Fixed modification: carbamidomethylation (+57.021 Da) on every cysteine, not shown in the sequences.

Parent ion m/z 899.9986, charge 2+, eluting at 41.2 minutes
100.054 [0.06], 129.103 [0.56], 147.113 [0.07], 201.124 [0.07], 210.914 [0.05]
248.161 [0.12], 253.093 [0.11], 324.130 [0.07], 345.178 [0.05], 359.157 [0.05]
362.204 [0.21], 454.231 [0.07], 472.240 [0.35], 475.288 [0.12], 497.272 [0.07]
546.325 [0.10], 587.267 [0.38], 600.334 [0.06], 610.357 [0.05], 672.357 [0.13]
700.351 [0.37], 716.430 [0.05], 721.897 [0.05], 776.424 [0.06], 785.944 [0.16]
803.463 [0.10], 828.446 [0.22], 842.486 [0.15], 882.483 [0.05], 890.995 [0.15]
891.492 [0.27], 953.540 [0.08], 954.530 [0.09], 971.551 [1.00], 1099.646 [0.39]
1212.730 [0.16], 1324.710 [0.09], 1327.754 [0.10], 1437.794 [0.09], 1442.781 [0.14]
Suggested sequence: DLKDDIKPASGLALNTK
Match confidence: almost certain
Mods: none
Precursor error: -0.5 ppm
Matched intensity: 93%
Bond coverage: 14 of 16
Source protein: Uncharacterized protein LOC116287130 isoform X1 (LOC116287130, A0A6P8HAV6)
Fragment matches:
- y1-H2O, 129.103
- y1, 147.113
- a2, 201.124
- y2, 248.161
- y3-NH3, 345.178
- int(KDD), 359.157
- y3, 362.204
- b4-H2O, 454.231
- b4, 472.240
- y4, 475.288
- int(PASGLA), 497.272
- y5, 546.325
- b5, 587.267
- a6, 672.357
- b6, 700.351
- y7, 716.430
- y14^2, 721.897
- b15^2, 776.424
- y15^2, 785.944
- y8, 803.463
- b7, 828.446
- y16^2, 842.486
- precursor-H2O^2, 890.995
- precursor-NH3^2, 891.492
- y10-H2O, 953.540
- y10-NH3, 954.530
- y10, 971.551
- y11, 1099.646
- y12, 1212.730
- b13, 1324.710
- y13, 1327.754
- b14, 1437.794
- y14, 1442.781

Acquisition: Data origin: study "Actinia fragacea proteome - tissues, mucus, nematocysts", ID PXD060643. Taxonomy: Actinia fragacea. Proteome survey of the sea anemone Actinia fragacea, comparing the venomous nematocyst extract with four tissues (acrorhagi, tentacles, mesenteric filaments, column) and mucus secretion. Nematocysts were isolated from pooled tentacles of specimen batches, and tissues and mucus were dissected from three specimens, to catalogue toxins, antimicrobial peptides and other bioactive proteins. Experimental condition: extract: SDT buffer protein extract, trypsin digest. The sample was digested using trypsin. The spectra come from Q Exactive HF, and fragmentation was by HCD.